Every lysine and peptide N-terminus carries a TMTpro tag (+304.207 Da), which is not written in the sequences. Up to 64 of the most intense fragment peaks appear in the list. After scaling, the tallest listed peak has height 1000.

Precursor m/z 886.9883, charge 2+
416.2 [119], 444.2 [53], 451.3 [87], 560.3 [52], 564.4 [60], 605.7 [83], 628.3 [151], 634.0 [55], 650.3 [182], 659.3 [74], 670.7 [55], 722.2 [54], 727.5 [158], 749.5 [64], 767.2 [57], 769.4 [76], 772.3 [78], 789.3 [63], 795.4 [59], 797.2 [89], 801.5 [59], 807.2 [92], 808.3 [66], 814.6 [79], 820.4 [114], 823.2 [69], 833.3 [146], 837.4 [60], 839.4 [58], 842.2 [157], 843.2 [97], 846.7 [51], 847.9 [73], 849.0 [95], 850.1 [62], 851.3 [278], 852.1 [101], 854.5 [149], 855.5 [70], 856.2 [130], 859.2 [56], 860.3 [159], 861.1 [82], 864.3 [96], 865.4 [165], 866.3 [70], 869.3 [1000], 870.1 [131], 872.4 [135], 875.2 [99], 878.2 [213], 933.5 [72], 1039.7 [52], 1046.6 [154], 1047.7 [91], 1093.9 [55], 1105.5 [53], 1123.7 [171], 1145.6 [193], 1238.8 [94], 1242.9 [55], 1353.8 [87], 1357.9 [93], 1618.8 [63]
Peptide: DDDVALIVPDLQR, very strong
Modifications: only the fixed ones; Formula: C71[13C]7H130N18[15N]2O26; Theoretical neutral mass: 1771.9641 Da; Explained intensity: 26%; Backbone bonds with an ion: 9 of 12; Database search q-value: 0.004; From protein: Ribosomal L1 domain-containing protein CG13096 (CG13096, Q9VLK2); Species: Drosophila melanogaster; Precursor neutral mass: 1771.962 Da; Order not shown by the fragments: P9-D10, L11-R13
Annotated peaks: 416.2 (y3), 628.3 (y5), 650.3 (b3), 727.5 (y6), 749.5 (b4), 820.4 (b5), 878.2 (precursor-H2O(2+)), 933.5 (b6), 1046.6 (b7), 1047.7 (b7 M+1), 1123.7 (y10), 1145.6 (b8), 1238.8 (y11), 1353.8 (y12)

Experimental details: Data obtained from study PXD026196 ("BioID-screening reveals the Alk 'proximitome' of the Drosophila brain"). Sample: Drosophila melanogaster. Conditions of this sample: material: larval brain; extract: streptavidin pull-down of biotinylated proteins. enzyme=trypsin. Fragmentation was carried out by CID, with Orbitrap Fusion Lumos as the instrument. The fragment scans are low resolution (about ±0.5 m/z).